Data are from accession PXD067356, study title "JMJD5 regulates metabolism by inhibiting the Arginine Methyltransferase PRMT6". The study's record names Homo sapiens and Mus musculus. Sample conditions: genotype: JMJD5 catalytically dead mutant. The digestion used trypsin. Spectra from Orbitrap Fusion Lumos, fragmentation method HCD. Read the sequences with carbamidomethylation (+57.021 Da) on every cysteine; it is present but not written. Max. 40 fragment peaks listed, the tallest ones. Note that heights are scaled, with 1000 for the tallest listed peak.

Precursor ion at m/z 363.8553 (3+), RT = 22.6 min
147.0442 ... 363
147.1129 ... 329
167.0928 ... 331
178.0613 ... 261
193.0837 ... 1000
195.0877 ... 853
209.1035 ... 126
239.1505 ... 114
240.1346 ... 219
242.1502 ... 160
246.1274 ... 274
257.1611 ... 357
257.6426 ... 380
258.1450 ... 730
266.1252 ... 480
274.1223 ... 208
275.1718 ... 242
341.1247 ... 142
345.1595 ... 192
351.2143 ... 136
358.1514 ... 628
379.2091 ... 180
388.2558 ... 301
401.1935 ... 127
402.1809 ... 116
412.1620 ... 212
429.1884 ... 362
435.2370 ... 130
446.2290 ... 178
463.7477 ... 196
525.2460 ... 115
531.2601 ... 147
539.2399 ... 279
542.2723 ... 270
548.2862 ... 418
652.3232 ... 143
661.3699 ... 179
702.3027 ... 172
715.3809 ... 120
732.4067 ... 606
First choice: YGHALCLQK
Conf.: secure, 99%
Alternative assignments: nothing close
Modified residues: only the fixed ones | Mass error: +0.3 ppm | Explained intensity: 70%
Annotated peaks: 147.1129 -> y1, 167.0928 -> internal GH-CO, 195.0877 -> internal GH, 209.1035 -> internal HA, 242.1502 -> internal LQ, 246.1274 -> internal LC-CO, 257.1611 -> y2-H2O, 258.1450 -> y2-NH3, 266.1252 -> internal GHA, 274.1223 -> internal LC, 275.1718 -> y2, 345.1595 -> internal ALC, 358.1514 -> b3, 379.2091 -> internal GHAL, 388.2558 -> y3, 401.1935 -> a4, 402.1809 -> internal CLQ, 429.1884 -> b4, 435.2370 -> y7++, 463.7477 -> y8++, 531.2601 -> y4-NH3, 542.2723 -> b5, 548.2862 -> y4, 661.3699 -> y5, 702.3027 -> b6, 715.3809 -> y6-NH3, 732.4067 -> y6